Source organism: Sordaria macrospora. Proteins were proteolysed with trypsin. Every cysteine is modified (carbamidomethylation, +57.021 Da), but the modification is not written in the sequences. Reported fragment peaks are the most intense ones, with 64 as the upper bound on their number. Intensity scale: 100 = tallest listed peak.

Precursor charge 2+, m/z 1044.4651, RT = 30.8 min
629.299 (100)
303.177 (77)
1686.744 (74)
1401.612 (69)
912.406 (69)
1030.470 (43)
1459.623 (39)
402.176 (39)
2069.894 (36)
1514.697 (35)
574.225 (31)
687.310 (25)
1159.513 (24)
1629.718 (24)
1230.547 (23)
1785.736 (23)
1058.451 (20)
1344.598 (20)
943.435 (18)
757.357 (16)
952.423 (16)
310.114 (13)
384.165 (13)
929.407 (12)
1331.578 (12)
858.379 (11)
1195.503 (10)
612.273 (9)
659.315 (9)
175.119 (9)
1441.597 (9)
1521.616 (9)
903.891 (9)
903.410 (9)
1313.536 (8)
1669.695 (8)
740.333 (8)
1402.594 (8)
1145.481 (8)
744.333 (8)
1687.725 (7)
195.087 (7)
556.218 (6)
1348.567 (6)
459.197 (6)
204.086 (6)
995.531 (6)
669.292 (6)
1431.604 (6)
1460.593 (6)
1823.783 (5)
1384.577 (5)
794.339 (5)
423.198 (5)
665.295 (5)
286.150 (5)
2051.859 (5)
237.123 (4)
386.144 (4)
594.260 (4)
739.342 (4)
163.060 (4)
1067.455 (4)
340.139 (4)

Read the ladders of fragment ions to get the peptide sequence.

Precursor neutral mass is 2086.916 Da (m/z 1044.4651, charge state 2+).

y-ion ladder, read starting at the C-terminus, from H2O plus a proton (19.018):
y1 175.119: +156.101 = R
y2 303.177: +128.058 = Q
y(n) 629.299: +326.122 = perhaps Y + Y
y(n) 757.357: +128.058 = Q
y(n) 943.435: +186.078 = W
y(n) 1030.470: +87.035 = S
y(n) 1159.513: +129.043 = E
y(n) 1230.547: +71.034 = A
y(n) 1344.598: +114.051 = N
y(n) 1401.612: +57.014 = G
y(n) 1514.697: +113.085 = L/I
y(n) 1629.718: +115.021 = D
y(n) 1686.744: +57.026 = G
MH+ minus the last y ion: 401.18 = an unassigned stretch

Here is the b series, read from the N-terminus and starting from a proton (1.007):
b(n) 402.176: +401.169 = an unassigned stretch
b(n) 459.197: +57.021 = G
b(n) 574.225: +115.028 = D
b(n) 687.310: +113.085 = L/I
b(n) 744.333: +57.023 = G
b(n) 858.379: +114.046 = N
b(n) 929.407: +71.028 = A
b(n) 1058.451: +129.044 = E
b(n) 1145.481: +87.030 = S
b(n) 1459.623: +314.142 = a gap that could be Q + W
b(n) 1785.736: +326.113 = perhaps Y + Y
How far from the last b ion to MH+ minus water? 284.18 = a gap that could be K + R, or Q + R

The steps fix [401.169 Da]GDLGNAESWQ[326.113 Da]QR, where a mass stands for residues that they leave open. L is written for L/I.

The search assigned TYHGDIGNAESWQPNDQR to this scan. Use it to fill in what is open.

- TYH: calculated 401.170, observed 401.169
- PND: calculated 326.123, observed 326.113
Calculated mass 2086.909 Da; observed 2086.916 Da.

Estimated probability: 0.99
Fragment annotation: y1+ 175.12, internal-HG 195.09, a2+ 237.12, y2-NH3+ 286.15, y2+ 303.18, internal-HGD 310.11, b3-H2O+ 384.17, b3+ 402.18, internal-HGDI 423.20, b4+ 459.20, b5-H2O+ 556.22, b5+ 574.23, y5-NH3+ 612.27, y5+ 629.30, a6+ 659.32, b6-H2O+ 669.29, b6+ 687.31, y6-H2O+ 739.34, y6-NH3+ 740.33, b7+ 744.33, y6+ 757.36, b8+ 858.38, y16-H2O++ 903.41, y16-NH3++ 903.89, y16++ 912.41, b9+ 929.41, y7+ 943.44, y8+ 1030.47, b10+ 1058.45, b11+ 1145.48, y9+ 1159.51, y10+ 1230.55, y11+ 1344.60, y12-NH3+ 1384.58, y12+ 1401.61, b13-H2O+ 1441.60, b13+ 1459.62, y13+ 1514.70, y14+ 1629.72, y15+ 1686.74, b16+ 1785.74